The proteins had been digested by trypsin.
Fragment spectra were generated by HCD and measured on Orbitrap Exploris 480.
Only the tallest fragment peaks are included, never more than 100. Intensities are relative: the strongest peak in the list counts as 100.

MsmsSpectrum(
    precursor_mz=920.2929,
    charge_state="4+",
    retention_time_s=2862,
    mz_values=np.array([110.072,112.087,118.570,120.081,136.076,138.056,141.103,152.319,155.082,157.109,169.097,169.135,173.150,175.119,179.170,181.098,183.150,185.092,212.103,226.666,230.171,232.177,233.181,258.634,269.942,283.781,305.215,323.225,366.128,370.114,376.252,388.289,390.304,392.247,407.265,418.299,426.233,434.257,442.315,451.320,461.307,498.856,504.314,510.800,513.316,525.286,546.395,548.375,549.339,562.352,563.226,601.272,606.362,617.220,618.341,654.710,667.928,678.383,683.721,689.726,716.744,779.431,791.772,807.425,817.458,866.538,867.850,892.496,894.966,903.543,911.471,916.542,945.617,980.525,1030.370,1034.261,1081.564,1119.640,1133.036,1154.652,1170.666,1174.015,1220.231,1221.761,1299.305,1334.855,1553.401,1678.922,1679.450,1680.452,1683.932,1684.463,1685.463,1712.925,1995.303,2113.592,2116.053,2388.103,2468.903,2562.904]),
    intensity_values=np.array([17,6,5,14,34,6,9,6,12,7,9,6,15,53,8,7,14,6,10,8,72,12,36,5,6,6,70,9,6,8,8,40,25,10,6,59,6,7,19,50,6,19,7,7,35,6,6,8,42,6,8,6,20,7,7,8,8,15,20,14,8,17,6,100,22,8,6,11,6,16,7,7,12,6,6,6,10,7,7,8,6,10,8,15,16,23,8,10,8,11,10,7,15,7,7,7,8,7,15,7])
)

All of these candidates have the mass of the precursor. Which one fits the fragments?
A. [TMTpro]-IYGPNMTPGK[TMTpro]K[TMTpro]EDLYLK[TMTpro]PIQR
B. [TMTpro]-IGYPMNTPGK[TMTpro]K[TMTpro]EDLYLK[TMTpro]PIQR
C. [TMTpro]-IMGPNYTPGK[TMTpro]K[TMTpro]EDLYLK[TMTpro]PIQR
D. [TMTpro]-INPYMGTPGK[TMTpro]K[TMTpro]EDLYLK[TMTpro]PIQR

Option C, [TMTpro]-IMGPNYTPGK[TMTpro]K[TMTpro]EDLYLK[TMTpro]PIQR.

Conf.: 0.99
Peaks accounted for: 112.087 R-NH3 immonium, 136.076 Y immonium, 157.109 y1-H2O, 175.119 y1, 305.215 whole tag, 390.304 a1, 418.299 b1, 513.316 y4, 549.339 b2, 606.362 b3, 667.928 y8^2, 817.458 b5, 866.538 y14^3, 945.617 y5, 980.525 b6, 1081.564 b7, 1221.761 y7, 1299.305 y14^2, 1334.855 y8